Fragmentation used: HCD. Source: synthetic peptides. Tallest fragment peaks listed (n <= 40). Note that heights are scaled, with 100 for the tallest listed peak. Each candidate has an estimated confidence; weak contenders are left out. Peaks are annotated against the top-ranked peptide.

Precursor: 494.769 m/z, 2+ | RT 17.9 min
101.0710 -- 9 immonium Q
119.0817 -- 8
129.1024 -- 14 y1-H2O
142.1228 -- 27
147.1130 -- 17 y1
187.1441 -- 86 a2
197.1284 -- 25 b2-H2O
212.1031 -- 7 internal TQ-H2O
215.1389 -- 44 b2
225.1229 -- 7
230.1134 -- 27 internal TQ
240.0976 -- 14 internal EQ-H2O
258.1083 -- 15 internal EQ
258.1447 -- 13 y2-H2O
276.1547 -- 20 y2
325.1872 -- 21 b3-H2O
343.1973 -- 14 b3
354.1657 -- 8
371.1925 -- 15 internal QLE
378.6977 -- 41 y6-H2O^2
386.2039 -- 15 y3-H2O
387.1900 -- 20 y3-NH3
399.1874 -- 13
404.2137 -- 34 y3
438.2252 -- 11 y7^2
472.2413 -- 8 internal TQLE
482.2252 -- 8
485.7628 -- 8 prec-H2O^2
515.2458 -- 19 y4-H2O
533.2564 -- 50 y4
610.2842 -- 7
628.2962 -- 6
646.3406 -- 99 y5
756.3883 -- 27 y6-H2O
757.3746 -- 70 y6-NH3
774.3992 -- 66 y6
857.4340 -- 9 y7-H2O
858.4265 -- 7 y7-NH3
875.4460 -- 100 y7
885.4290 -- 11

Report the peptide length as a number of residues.
8 residues long.

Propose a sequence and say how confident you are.
ITQLEQEK (almost certain)

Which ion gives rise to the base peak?
m/z: 875.4460 | Ion: y7 | Description: the last 7 residues (TQLEQEK), charge 1+

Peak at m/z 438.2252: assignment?
The signal at m/z 438.2252 corresponds to y7^2, namely the last 7 residues (TQLEQEK), charge 2+.

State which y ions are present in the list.
y1, y2, y3, y4, y5, y6 and y7.